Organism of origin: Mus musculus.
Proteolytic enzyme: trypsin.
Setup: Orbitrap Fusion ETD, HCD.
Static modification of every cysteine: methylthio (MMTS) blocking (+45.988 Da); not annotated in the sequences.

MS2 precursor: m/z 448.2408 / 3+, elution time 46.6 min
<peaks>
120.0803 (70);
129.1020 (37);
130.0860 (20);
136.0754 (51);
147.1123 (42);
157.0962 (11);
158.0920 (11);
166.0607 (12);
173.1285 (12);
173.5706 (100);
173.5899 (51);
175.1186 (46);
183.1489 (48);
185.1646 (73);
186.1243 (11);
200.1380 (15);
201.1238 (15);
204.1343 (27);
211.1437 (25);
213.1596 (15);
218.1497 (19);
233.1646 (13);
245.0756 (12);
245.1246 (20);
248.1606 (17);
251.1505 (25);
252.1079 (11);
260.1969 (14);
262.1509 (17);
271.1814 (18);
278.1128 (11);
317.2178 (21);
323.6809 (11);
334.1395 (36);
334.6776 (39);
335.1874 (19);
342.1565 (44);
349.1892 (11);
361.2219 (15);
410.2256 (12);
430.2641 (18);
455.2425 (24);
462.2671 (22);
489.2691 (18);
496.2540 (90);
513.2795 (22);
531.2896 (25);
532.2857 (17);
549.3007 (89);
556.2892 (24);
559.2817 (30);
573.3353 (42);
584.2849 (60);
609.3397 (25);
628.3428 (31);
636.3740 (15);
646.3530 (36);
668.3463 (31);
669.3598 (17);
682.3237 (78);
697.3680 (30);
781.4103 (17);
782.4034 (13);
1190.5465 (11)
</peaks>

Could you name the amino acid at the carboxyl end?
Arginine, symbol R.

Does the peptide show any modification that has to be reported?
No modifications to list.

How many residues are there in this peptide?
The peptide has 12 residues.

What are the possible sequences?
FGHLEIPSTVSR
Reliability: 0.99

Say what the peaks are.
120.0803 = F immonium, 158.0920 = y(1)-NH3+, 175.1186 = y(1)+, 245.1246 = y(2)-NH3+, 262.1509 = y(2)+, 323.6809 = y(6)++, 342.1565 = b(3)+, 349.1892 = b(6)++, 361.2219 = y(3)+, 455.2425 = b(4)+, 462.2671 = y(4)+, 531.2896 = y(5)-H2O+, 532.2857 = b(10)-H2O++, 549.3007 = y(5)+, 556.2892 = a(5)+, 584.2849 = b(5)+, 628.3428 = y(6)-H2O+, 646.3530 = y(6)+, 697.3680 = b(6)+

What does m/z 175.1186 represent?
The signal at m/z 175.1186 corresponds to y(1)+, namely the last residue (R), charge 1+.

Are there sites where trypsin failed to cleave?
No, none.

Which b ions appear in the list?
b3, b4, b5 and b6.